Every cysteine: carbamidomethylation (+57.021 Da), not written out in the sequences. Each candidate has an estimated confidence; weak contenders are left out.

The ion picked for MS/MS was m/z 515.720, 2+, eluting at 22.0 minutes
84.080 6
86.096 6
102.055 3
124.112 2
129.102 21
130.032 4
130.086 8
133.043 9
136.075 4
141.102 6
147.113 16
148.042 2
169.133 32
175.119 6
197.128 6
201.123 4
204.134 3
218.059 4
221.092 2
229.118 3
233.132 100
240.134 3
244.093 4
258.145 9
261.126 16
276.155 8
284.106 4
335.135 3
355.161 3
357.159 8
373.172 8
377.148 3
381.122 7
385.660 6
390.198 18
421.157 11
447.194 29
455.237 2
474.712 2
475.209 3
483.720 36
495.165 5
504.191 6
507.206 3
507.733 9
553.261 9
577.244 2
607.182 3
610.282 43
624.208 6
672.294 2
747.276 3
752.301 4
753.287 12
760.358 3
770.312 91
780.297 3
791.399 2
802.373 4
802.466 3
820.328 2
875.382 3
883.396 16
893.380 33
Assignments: 147.113 y1; 276.155 y2; 390.198 y3; 553.261 y4; 610.282 y5; 770.312 y6; 385.660 y6^2; 883.396 y7; 261.126 b2; 421.157 b3; 129.102 y1-H2O; 130.086 y1-NH3; 258.145 y2-H2O; 373.172 y3-NH3; 752.301 y6-H2O; 753.287 y6-NH3; 377.148 y6-NH3^2; 197.128 b2-CH4SO; 357.159 b3-CH4SO; 577.244 b5-CH4SO; 820.328 b7-CH4SO; 233.132 a2; 483.720 precursor-CH4SO^2; 507.206 precursor-NH3^2; 218.059 CG internal; 221.092 GY internal; 244.093 NE internal; 335.135 GYN internal; 381.122 CGY internal; 495.165 CGYN internal; 84.080 Imm-K-NH3; 86.096 Imm-L/I; 102.055 Imm-E; 133.043 Imm-C(cam); 136.075 Imm-Y
Proposed peptide: M(ox)LCGYNEK (0.99)
Modifications: oxidation on M1; Molecular formula: C42H67N11O15S2; Theoretical neutral mass: 1029.4260 Da; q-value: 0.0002; Stretches of unproven order: none

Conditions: Biological source: Prevotella intermedia ATCC 25611 = DSM 20706. Conditions of this sample: strain: ATCC 25611. The protein sample was treated with trypsin for digestion. These spectra were measured on Orbitrap Fusion Lumos.